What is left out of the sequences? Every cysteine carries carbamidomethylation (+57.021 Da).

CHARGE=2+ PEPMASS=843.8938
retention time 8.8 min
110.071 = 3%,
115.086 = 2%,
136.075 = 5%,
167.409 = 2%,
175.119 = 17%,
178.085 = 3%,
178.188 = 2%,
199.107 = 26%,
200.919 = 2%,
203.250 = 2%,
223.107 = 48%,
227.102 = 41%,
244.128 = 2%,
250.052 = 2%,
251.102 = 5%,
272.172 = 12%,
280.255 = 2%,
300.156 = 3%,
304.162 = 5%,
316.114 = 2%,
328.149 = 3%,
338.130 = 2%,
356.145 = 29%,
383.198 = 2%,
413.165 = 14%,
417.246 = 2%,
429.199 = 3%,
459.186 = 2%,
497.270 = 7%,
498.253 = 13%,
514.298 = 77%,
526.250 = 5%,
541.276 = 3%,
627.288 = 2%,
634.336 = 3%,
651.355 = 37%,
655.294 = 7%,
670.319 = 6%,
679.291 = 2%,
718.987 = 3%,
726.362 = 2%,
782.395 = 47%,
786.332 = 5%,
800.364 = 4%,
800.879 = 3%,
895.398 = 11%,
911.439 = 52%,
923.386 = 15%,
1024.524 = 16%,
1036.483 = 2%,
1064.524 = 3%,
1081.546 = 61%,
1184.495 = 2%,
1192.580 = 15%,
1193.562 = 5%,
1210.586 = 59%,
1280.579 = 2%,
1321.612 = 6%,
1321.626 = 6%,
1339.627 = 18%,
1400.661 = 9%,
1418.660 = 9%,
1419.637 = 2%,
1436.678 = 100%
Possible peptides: {"SYPEEGLEMHPLER": 0.99}
Modifications: none | Molecular formula: C73H111N19O25S | Monoisotopic mass: 1685.7719 Da | Error: +0.7 ppm | Intensity explained: 86% | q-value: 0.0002 | Stretches of unproven order: S1-Y2
Peak identities:
ion	m/z
immonium H	110.071
immonium Y	136.075
y1	175.119
internal-PE-CO	199.107
a2	223.107
internal-PE	227.102
b2	251.102
internal-EGL	300.156
y2	304.162
internal-EEG	316.114
internal-PEE	356.145
internal-PEEG	413.165
y3	417.246
internal-EEGL	429.199
b4-H2O	459.186
y4-NH3	497.270
y4	514.298
internal-PEEGL	526.250
y9^2	541.276
y5-NH3	634.336
y5	651.355
internal-PEEGLE	655.294
y11^2	670.319
y6	782.395
y7	911.439
y8	1024.524
y9-NH3	1064.524
y9	1081.546
y10-H2O	1192.580
y10-NH3	1193.562
y10	1210.586
y11-H2O	1321.626
y11	1339.627
y12-H2O	1418.660
y12	1436.678

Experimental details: The sample: material: cells. Digest: trypsin. Instrument used: Orbitrap Fusion Lumos.